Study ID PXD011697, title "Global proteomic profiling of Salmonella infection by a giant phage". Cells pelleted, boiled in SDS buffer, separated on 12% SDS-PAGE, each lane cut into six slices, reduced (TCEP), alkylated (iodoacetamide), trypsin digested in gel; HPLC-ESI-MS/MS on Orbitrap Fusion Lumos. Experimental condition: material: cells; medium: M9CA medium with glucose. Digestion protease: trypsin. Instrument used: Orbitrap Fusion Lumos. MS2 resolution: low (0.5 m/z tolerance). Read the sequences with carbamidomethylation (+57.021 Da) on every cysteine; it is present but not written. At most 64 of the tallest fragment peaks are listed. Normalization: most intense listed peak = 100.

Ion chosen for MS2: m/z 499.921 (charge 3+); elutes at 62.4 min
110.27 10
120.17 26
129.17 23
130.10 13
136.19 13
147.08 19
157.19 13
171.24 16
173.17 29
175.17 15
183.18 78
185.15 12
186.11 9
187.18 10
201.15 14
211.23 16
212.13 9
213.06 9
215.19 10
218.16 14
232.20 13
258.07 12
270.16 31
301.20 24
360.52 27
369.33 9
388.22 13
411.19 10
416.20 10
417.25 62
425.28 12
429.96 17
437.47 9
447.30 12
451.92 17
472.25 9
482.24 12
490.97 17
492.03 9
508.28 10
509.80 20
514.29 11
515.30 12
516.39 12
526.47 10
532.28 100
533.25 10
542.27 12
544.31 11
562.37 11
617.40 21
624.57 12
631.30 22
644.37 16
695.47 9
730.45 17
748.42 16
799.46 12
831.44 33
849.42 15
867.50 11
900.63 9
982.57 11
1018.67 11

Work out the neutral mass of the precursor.
The neutral mass is 1496.741 Da, from (m/z − 1.00728) × 3.

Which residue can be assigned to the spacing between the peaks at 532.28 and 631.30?
Taking the difference yields 99.02, in agreement with valine (V), residue mass 99.07.

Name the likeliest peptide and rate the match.
(-17.03)-QVLTHGFTVDGQGR
ID confidence: very strong, 99%

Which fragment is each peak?
175.17: y1
232.20: y2
417.25: y4
532.28: y5
631.30: y6
644.37: y12++
211.23: b2
425.28: b4
562.37: b5
867.50: b8
157.19: y1-H2O
215.19: y2-NH3
514.29: y5-H2O
515.30: y5-NH3
544.31: b5-H2O
748.42: b7-H2O
849.42: b8-H2O
183.18: a2
120.17: immonium F
533.25: y5 iso1

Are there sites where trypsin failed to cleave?
No missed sites.